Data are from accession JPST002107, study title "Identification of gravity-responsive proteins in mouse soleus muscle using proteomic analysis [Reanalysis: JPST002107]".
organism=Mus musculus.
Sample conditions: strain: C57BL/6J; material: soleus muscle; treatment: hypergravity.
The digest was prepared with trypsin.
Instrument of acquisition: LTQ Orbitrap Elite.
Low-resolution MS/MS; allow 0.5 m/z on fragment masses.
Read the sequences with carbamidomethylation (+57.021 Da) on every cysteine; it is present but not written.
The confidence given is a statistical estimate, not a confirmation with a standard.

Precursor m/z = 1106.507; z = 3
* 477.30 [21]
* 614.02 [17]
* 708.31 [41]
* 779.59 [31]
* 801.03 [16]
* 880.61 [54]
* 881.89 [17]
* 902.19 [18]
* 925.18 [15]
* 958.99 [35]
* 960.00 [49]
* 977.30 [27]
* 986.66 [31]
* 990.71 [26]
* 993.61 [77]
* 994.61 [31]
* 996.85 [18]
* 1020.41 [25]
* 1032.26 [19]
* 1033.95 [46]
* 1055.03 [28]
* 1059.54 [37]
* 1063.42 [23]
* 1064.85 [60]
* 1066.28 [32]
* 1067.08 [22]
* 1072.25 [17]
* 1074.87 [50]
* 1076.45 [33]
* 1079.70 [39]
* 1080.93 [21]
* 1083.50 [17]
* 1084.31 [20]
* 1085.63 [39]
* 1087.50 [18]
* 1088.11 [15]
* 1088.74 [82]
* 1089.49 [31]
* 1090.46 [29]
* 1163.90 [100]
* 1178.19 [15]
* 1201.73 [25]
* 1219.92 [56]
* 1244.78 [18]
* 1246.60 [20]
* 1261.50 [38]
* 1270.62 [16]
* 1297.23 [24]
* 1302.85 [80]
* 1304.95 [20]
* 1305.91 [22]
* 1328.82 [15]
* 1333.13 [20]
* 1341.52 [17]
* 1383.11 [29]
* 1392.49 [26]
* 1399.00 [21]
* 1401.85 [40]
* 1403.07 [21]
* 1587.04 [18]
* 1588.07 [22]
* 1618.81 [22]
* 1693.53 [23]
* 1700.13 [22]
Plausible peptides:
  M[Oxidation]ET[Dehydrated]YCNSGSTDTSSVINAVTHALTAATPYTR: 0.25
  M[Oxidation]E[Dehydrated]TYCNSGSTDTSSVINAVTHALTAATPYTR: 0.20
  M[Oxidation]ETYCNSGSTDT[Dehydrated]SSVINAVTHALTAATPYTR: 0.10
  M[Oxidation]ETYCNSGSTD[Dehydrated]TSSVINAVTHALTAATPYTR: 0.10
These differ only in where the modification sits.
Measured neutral mass: 3316.499 Da
Fragment ions under the best match: 708.31 y_6 | 779.59 y_7 | 801.03 b_15-H2O++ | 880.61 y_8 | 958.99 b_18++ | 993.61 y_9 | 994.61 y_9 13C | 1064.85 y_10 | 1201.73 y_11 | 1219.92 b_23++ | 1261.50 y_25++ | 1302.85 y_12 | 1305.91 b_25++ | 1341.52 b_26++ | 1401.85 y_13 | 1587.04 y_15 | 1618.81 b_15 | 1700.13 y_16